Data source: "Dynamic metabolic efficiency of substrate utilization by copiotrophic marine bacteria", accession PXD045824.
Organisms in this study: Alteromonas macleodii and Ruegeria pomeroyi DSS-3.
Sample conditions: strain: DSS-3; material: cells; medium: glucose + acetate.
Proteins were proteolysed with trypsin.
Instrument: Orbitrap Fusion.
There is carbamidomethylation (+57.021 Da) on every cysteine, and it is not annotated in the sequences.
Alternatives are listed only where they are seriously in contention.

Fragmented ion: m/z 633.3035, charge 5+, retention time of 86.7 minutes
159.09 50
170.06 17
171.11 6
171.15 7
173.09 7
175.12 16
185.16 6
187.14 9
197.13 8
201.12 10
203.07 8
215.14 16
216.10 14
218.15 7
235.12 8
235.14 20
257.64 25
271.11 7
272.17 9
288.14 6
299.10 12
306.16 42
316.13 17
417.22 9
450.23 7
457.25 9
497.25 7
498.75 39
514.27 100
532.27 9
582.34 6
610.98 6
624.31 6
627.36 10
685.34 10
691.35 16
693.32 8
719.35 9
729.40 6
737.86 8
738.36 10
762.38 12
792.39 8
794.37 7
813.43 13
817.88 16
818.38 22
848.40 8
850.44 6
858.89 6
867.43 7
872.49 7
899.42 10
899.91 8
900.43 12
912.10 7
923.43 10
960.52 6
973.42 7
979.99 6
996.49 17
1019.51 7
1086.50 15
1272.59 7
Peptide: WEISDSGDTTLLKGEHVDKQEFDAANEK (low)
Observed mass: 3161.481 Da
Fragment assignments: Imm-W at 159.09, a2 at 288.14, b2 at 316.13, y5 at 532.27, y7 at 794.37, y15^2+ at 858.89, y25^3+ at 912.10, y8 at 923.43